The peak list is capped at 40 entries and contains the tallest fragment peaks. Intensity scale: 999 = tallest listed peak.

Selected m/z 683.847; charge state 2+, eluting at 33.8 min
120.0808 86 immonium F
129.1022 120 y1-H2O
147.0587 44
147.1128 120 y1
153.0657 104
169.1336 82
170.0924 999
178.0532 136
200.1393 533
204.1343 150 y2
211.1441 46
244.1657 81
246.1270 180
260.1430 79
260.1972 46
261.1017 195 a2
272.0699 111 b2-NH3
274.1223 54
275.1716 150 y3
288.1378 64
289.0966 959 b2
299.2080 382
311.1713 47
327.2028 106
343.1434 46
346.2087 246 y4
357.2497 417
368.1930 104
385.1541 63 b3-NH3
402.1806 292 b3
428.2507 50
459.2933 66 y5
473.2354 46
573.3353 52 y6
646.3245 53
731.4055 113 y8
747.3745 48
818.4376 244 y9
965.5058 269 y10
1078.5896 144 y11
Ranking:
- (+43.01)-NMLFSGTNIAAGK | 99%
PTMs: carbamylation on the N-terminus | Monoisotopic mass: 1365.6711 Da | Backbone bonds with an ion: 10 of 12 | Observed mass: 1365.679 Da

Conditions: Species of origin: Homo sapiens. Enzyme used for proteolysis: trypsin. Fragmented by HCD.